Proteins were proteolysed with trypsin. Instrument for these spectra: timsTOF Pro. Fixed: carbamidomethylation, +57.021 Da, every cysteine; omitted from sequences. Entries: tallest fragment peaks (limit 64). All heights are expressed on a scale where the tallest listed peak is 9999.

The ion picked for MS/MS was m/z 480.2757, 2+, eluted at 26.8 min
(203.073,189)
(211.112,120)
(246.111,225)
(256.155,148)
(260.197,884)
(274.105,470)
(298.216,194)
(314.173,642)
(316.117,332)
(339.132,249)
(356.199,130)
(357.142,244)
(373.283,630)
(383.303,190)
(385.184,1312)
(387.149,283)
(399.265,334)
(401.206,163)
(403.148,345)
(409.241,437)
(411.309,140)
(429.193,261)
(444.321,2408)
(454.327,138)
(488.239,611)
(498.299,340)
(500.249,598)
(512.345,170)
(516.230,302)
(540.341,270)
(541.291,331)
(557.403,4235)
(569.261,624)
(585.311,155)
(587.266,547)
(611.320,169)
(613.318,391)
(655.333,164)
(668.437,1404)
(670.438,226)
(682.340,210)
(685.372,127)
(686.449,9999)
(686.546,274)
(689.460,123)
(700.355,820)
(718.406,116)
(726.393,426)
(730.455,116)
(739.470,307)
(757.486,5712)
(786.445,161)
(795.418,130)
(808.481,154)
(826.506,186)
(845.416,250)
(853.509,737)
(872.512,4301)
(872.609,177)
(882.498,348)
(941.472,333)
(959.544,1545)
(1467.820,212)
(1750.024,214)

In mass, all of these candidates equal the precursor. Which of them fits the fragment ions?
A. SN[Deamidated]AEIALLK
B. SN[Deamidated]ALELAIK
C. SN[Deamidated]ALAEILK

Answer: A

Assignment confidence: 99%
What each peak is: 246.11 [a3] | 260.20 [y2] | 274.11 [b3] | 298.22 [int(IAL)] | 314.17 [int(AEI)] | 316.12 [int(N[Deamidated]AE)] | 373.28 [y3] | 403.15 [b4] | 444.32 [y4] | 488.24 [a5] | 516.23 [b5] | 557.40 [y5] | 569.26 [b6-H2O] | 587.27 [b6] | 668.44 [y6-H2O] | 682.34 [b7-H2O] | 686.45 [y6] | 700.36 [b7] | 739.47 [y7-H2O] | 757.49 [y7] | 872.51 [y8] | 959.54 [precursor]